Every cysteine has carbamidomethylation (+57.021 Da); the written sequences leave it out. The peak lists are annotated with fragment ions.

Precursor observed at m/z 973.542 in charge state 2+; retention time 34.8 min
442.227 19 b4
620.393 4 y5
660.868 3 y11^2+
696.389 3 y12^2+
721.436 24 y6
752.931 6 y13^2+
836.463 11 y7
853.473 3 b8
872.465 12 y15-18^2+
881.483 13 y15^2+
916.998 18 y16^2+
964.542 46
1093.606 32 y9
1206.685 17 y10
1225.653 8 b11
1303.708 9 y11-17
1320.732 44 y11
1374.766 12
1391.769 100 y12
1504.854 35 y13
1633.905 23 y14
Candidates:
* IAQEIANLEKDTGFKLR [0.99]
Chemical formula: C86H144N24O27; Cleavages seen: 11 of 16; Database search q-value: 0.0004; Order taken from the database: E9-K10, G13-R17

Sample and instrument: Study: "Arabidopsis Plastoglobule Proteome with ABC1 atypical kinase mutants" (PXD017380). The origin of the sample is Arabidopsis thaliana. Recorded for this sample: strain: Col-0; time: 2.5 weeks growth; medium: soil, 16 hour photoperiod. Digested with trypsin. Instrument for these spectra: Q Exactive.